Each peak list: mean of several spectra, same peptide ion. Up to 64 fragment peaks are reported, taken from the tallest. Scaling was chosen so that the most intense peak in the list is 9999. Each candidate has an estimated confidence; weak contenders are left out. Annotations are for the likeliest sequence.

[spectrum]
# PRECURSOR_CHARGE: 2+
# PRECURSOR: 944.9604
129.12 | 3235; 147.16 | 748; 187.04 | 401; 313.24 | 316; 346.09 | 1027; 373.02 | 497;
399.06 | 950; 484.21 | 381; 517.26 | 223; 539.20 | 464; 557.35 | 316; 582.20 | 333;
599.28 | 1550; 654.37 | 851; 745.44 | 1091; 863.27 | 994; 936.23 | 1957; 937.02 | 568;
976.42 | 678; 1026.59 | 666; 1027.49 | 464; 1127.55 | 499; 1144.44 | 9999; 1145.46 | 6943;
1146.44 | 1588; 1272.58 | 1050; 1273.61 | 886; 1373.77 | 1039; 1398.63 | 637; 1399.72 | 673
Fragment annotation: 147.16: y1; 863.27: y8; 976.42: y9; 1144.44: y11; 1272.58: y12; 1373.77: y13; 745.44: b7; 1026.59: b10; 1398.63: b13; 129.12: y1-H2O; 346.09: y3-NH3; 1127.55: y11-NH3; 599.28: b6-H2O; 936.23: precursor-H2O²⁺; 1027.49: b10 isotope; 1145.46: y11 isotope; 1273.61: y12 isotope; 1399.72: b13 isotope
Best hit: VADETTKPAIQEDGAESK [0.90]
Intensity explained: 83%; Order taken from the database: V1-T5, P8-A9, Q11-D13, G14-S17

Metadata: Sample organism: Zea mays. Note that fragmentation was by HCD. Fragment masses are of low resolution, good to about 0.5 m/z.